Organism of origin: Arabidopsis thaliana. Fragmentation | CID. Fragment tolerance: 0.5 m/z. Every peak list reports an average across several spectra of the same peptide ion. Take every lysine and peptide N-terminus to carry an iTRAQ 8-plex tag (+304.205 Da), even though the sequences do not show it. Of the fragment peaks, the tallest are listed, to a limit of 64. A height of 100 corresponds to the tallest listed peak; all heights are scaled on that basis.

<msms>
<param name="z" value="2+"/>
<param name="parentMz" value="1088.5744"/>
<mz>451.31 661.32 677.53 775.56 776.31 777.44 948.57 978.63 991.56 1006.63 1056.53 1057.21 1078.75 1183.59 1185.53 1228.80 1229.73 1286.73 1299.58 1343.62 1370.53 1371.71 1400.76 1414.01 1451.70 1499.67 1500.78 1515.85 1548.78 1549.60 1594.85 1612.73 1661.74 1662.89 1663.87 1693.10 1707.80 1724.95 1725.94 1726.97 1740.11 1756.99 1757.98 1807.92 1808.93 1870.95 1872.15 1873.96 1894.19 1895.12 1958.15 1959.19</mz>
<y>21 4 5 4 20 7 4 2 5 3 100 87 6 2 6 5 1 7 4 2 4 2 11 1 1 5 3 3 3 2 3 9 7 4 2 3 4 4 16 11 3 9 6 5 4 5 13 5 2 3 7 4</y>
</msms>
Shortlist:
- DLQDDFM[+15.9949]GGAEIIK: 99%
PTMs: oxidation on M7
Monoisotopic mass: 2175.1343 Da
Cleavages seen: 9 of 13
Protein match: Elongation factor 2 (LOS1, Q9ASR1)
Protein's organism: Arabidopsis thaliana
Order not shown by the fragments: L2-Q3, D5-M7
Annotated peaks:
451.31,y(1)
677.53,y(3)
991.56,y(7)
1400.76,y(10)
1515.85,y(11)
1756.99,y(13)
661.32,b(3)
776.31,b(4)
1185.53,b(7)
1299.58,b(9)
1370.53,b(10)
1499.67,b(11)
1612.73,b(12)
1725.94,b(13)
1594.85,b(12)-H2O
1707.80,b(13)-H2O
777.44,b(4) 13C
1371.71,b(10) 13C
1500.78,b(11) 13C
1726.97,b(13) 13C
1757.98,y(13) 13C